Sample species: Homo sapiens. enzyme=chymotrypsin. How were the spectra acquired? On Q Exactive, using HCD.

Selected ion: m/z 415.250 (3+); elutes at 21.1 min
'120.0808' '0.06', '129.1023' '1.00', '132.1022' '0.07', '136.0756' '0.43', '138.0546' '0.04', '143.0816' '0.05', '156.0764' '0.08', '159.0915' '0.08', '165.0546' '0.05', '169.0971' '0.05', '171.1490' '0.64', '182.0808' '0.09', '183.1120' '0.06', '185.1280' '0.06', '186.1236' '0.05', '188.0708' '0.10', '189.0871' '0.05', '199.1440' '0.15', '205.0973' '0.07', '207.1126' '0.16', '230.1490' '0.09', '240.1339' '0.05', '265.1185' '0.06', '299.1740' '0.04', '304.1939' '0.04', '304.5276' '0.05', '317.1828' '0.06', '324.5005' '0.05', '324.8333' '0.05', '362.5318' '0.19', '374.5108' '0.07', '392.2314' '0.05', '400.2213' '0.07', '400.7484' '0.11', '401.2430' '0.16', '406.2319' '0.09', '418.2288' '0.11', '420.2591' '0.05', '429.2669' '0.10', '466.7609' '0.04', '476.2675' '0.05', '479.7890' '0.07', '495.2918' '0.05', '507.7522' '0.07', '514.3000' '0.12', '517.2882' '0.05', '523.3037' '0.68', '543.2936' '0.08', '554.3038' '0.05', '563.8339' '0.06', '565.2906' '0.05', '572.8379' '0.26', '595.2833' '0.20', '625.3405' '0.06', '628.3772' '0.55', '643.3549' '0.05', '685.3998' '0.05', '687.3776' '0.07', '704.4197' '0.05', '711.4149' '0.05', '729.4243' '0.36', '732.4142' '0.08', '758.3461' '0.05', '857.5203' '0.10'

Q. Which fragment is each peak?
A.
| m/z | ion |
|---|---|
| 132.1022 | y1 +L |
| 628.3772 | y5 |
| 729.4243 | y6 +T |
| 857.5203 | y7 +K |
| 429.2669 | y7 2+ |
| 479.7890 | y8 2+ +T |
| 523.3037 | y9 2+ +S |
| 572.8379 | y10 2+ +V |
| 199.1440 | b2 +VV |
| 514.3000 | y4-NH3 |
| 711.4149 | y6-H2O |
| 420.2591 | y7-H2O 2+ |
| 563.8339 | y10-H2O 2+ |
| 171.1490 | a2 |
| 189.0871 | int. ST |
| 230.1490 | int. TK |
| 299.1740 | int. STK-H2O |
| 317.1828 | int. STK |
| 418.2288 | int. STKT |

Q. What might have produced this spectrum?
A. VVSTKTPDRKL (99%)